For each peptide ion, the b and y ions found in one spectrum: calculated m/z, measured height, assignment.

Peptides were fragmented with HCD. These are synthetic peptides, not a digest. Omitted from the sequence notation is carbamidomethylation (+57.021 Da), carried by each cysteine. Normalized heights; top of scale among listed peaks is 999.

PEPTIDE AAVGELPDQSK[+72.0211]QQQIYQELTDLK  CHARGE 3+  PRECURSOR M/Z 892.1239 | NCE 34
(143.081,94) "b2"
(147.113,709) "y1"
(242.150,999) "b3"
(260.197,452) "y2"
(299.171,261) "b4"
(428.214,103) "b5"
(476.271,578) "y4"
(541.298,125) "b6"
(589.356,751) "y5"
(1296.643,72) "b12"

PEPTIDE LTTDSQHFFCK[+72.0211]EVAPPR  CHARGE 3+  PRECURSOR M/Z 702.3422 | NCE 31
(175.119,449) "y1"
(185.116,297) "y3++"
(215.139,299) "b2"
(220.634,5) "y4++"
(272.172,330) "y2"
(369.224,999) "y3"
(431.214,30) "b4"
(434.748,30) "y7++"
(440.262,569) "y4"
(514.763,53) "y8++"
(539.254,14) "b9++"
(539.330,535) "y5"
(646.304,59) "b6"
(668.373,592) "y6"
(730.361,284) "y11++"
(783.363,140) "b7"
(783.848,52) "b12++"
(837.906,12) "y13++"
(868.489,116) "y7"
(895.420,11) "y14++"
(917.427,26) "b15++"
(945.944,11) "y15++"
(1077.500,54) "b9"
(1175.588,7) "y9"

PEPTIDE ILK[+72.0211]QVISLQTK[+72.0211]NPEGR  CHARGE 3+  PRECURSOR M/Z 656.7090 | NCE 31
(175.119,375) "y1"
(227.175,258) "b2"
(229.622,137) "y4++"
(232.140,415) "y2"
(278.179,76) "b4++"
(286.643,17) "y5++"
(361.183,111) "y3"
(384.255,46) "b6++"
(386.701,103) "y6++"
(427.292,315) "b3"
(427.771,172) "b7++"
(437.225,102) "y7++"
(458.236,964) "y4"
(484.313,6) "b8++"
(555.350,190) "b4"
(572.279,999) "y5"
(601.312,46) "y10++"
(654.419,468) "b5"
(767.503,168) "b6"
(771.418,113) "y13++"
(772.395,761) "y6"
(854.535,198) "b7"
(873.442,796) "y7"
(928.018,8) "y15++"
(967.619,6) "b8"
(1001.501,398) "y8"
(1095.677,6) "b9"
(1114.585,62) "y9"
(1201.617,109) "y10"
(1413.770,11) "y12"

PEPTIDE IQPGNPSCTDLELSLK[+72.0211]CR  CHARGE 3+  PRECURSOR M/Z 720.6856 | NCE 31
(175.119,877) "y1"
(242.150,999) "b2"
(339.203,55) "b3"
(396.224,95) "b4"
(424.737,95) "y6++"
(510.267,521) "b5"
(535.266,24) "y3"
(694.352,52) "b7"
(733.853,38) "y11++"
(825.895,32) "y13++"
(882.916,198) "y14++"
(955.430,134) "b9"
(1023.983,21) "y17++"
(1205.620,21) "y9"
(1312.584,5) "b12"
(1466.698,15) "y11"
(1650.783,8) "y13"
(1764.825,16) "y14"